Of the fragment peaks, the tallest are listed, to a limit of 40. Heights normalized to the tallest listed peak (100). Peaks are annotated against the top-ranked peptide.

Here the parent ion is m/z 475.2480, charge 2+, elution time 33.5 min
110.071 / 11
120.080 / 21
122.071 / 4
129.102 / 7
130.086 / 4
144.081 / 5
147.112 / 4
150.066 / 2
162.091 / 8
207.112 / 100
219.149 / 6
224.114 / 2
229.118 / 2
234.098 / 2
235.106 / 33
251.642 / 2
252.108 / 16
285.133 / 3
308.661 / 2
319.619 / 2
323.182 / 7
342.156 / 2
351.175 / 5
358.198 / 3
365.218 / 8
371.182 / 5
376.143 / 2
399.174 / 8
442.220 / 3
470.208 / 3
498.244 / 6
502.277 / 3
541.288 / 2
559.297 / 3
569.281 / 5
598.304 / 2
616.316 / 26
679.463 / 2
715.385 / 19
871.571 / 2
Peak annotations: y1 147.11, y3 365.22, y4 502.28, y4^2 251.64, y5 559.30, y6 616.32, y6^2 308.66, y7 715.39, y7^2 358.20, b2 235.11, y1-18 129.10, y1-17 130.09, a2 207.11, GGH internal 252.11, HF internal 285.13, GHF internal 342.16, VGGH internal 351.18, GGHF internal 399.17, Imm-H 110.07, Imm-F 120.08
Proposed peptide: SFVGGHFAK [high, 99%]
Mods: none
Formula: C45H64N12O11
Mass error: -0.3 ppm
Intensity explained: 79%
Cleavages seen: 6 of 8
Observed mass: 948.481 Da
Order taken from the database: S1-F2, F7-A8

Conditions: The proteins were cleaved with trypsin. Mass spectrometer: Q Exactive. Fragmentation method: HCD.